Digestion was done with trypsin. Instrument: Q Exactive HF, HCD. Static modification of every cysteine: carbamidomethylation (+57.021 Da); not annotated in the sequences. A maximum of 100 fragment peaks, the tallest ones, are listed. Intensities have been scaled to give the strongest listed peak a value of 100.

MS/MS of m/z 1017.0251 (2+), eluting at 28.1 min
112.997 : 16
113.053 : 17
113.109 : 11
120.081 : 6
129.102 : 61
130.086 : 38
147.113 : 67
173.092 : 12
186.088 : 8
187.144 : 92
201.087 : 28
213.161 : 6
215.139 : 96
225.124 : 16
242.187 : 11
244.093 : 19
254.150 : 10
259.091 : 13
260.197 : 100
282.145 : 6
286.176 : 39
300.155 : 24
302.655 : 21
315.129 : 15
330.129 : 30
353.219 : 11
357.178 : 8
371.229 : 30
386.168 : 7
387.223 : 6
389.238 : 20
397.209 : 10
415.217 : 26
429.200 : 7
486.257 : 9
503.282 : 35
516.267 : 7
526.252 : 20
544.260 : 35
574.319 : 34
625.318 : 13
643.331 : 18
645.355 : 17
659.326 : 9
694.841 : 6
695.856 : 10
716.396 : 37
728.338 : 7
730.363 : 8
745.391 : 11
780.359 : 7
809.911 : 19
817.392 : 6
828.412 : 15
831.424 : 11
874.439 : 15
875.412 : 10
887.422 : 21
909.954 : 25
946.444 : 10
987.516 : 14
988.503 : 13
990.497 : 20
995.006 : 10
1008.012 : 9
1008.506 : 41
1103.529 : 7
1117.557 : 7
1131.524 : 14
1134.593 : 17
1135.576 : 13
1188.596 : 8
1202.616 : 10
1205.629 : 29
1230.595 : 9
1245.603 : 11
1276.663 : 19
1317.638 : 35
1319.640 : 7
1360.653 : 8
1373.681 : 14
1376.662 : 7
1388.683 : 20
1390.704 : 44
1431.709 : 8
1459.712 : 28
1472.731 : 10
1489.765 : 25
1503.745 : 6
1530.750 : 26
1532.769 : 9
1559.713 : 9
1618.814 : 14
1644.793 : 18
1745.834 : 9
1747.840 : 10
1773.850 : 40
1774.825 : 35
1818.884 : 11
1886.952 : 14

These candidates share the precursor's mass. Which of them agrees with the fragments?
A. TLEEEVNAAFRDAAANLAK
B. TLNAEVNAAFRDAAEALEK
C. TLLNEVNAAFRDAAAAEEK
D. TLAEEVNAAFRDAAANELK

Answer: D

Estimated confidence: high
Peak annotations: imm. F = 120.081 | y1-H2O = 129.102 | y1-NH3 = 130.086 | y1 = 147.113 | AE-CO internal = 173.092 | NA internal = 186.088 | a2 = 187.144 | AE internal = 201.087 | b2 = 215.139 | y2-H2O = 242.187 | NE internal = 244.093 | EE internal = 259.091 | y2 = 260.197 | b3 = 286.176 | ANE internal = 315.129 | AEE internal = 330.129 | NEL internal = 357.178 | y3-H2O = 371.229 | AANE internal = 386.168 | a4 = 387.223 | y3 = 389.238 | b4-H2O = 397.209 | b4 = 415.217 | AEEV internal = 429.200 | y4-NH3 = 486.257 | y4 = 503.282 | a5 = 516.267 | b5-H2O = 526.252 | b5 = 544.260 | y5 = 574.319 | b6-H2O = 625.318 | b6 = 643.331 | y6 = 645.355 | b12^2 = 659.326 | b13^2 = 694.841 | y13^2 = 695.856 | y7 = 716.396 | b14^2 = 730.363 | y14^2 = 745.391 | y15^2 = 809.911 | b8 = 828.412 | y8 = 831.424 | y16^2 = 874.439 | b17^2 = 887.422 | y17^2 = 909.954 | y9 = 987.516 | prec-H2O^2 = 1008.012 | prec-NH3^2 = 1008.506 | y10-NH3 = 1117.557 | y10 = 1134.593 | y11-NH3 = 1188.596 | b11 = 1202.616 | y11 = 1205.629 | y12 = 1276.663 | b12 = 1317.638 | y13-NH3 = 1373.681 | b13 = 1388.683 | y13 = 1390.704 | b14 = 1459.712 | y14-NH3 = 1472.731 | y14 = 1489.765 | b15 = 1530.750 | y15 = 1618.814 | b16 = 1644.793 | a17 = 1745.834 | y16 = 1747.840 | b17 = 1773.850 | y17 = 1818.884